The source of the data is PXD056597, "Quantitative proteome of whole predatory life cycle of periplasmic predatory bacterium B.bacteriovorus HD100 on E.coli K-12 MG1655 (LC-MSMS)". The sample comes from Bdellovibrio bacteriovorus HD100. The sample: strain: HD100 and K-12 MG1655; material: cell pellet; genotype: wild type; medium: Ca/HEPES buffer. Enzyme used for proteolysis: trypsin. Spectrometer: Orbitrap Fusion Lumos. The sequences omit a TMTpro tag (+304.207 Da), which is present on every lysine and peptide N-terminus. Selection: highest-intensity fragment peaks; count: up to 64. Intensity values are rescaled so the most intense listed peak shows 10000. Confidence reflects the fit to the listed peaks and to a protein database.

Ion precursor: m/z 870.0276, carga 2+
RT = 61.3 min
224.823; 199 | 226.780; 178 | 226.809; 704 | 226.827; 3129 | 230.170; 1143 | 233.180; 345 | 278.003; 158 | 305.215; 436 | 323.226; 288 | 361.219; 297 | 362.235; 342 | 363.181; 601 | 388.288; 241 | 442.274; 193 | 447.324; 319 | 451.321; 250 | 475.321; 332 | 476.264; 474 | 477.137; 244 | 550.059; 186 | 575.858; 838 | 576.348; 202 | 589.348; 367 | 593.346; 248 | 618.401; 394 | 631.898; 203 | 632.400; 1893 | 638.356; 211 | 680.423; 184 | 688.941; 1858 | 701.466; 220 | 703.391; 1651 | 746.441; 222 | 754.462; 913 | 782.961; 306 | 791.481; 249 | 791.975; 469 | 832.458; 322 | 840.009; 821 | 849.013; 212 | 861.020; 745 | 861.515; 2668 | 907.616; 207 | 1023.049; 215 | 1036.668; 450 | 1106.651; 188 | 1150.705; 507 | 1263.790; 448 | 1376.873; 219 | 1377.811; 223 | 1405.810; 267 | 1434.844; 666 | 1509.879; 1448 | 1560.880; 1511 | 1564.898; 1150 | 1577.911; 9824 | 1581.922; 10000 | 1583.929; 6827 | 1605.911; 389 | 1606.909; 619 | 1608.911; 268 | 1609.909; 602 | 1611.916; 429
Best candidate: GLKENIIMGR
ID confidence: 0.99
Modifications: only the fixed ones | Monoisotopic mass: 1738.0421 Da | Bonds covered: 8 of 9 | Residues whose order the peaks leave open: G9-R10
Peak labels:
mz,ion
363.181,y3+ +MGR
476.264,y4+ +I
589.348,y5+ +I
703.391,y6+ +N
1377.811,y9+ +LKE
362.235,b1+ +G
475.321,b2+ +L
907.616,b3+ +K
1036.668,b4+ +E
1150.705,b5+ +N
575.858,b5++
1263.790,b6+ +I
632.400,b6++
1376.873,b7+ +I
688.941,b7++
754.462,b8++ +M
680.423,b7-NH3++
447.324,a2+
861.020,precursor-H2O++
861.515,precursor-NH3++
305.215,cleaved tag